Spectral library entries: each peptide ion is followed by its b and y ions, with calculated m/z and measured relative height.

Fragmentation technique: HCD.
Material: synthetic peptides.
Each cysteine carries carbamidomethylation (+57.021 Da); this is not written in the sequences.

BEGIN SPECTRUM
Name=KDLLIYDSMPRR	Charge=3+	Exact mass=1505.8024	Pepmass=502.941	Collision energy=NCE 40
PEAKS
175.1190|0.92 (y1)
214.6400|0.09 (y3^2)
244.1292|0.16 (b2)
280.1603|0.03 (y4^2)
323.6763|1.00 (y5^2)
357.2133|0.07 (b3)
381.1898|0.03 (y6^2)
428.2728|0.17 (y3)
462.7214|0.23 (y7^2)
470.2973|0.07 (b4)
519.2635|0.40 (y8^2)
575.8055|0.40 (y9^2)
632.3475|0.33 (y10^2)
646.3453|0.22 (y5)
689.8610|0.32 (y11^2)
761.3723|0.09 (y6)
924.4356|0.18 (y7)
1037.5197|0.06 (y8)
END SPECTRUM

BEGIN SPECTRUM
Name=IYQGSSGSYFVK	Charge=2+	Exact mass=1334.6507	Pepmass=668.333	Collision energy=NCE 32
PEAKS
147.1128|0.28 (y1)
246.1812|0.23 (y2)
277.1547|0.43 (b2)
393.2496|0.30 (y3)
394.2029|0.01 (y7^2)
405.2133|0.10 (b3)
437.7189|0.01 (y8^2)
462.2347|0.02 (b4)
530.2589|0.04 (y10^2)
556.3130|0.17 (y4)
611.7906|0.03 (y11^2)
643.3450|0.12 (y5)
700.3665|0.30 (y6)
787.3985|0.24 (y7)
874.4305|0.20 (y8)
931.4520|1.00 (y9)
1059.5105|0.33 (y10)
1222.5739|0.10 (y11)
END SPECTRUM

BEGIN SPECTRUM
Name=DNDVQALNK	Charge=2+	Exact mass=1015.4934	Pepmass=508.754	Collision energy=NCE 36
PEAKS
147.1128|0.30 (y1)
230.0771|0.70 (b2)
261.1557|1.00 (y2)
345.1041|0.87 (b3)
374.2398|0.44 (y3)
444.1725|0.06 (b4)
445.2769|0.65 (y4)
573.3355|0.58 (y5)
672.4039|0.31 (y6)
787.4308|0.35 (y7)
END SPECTRUM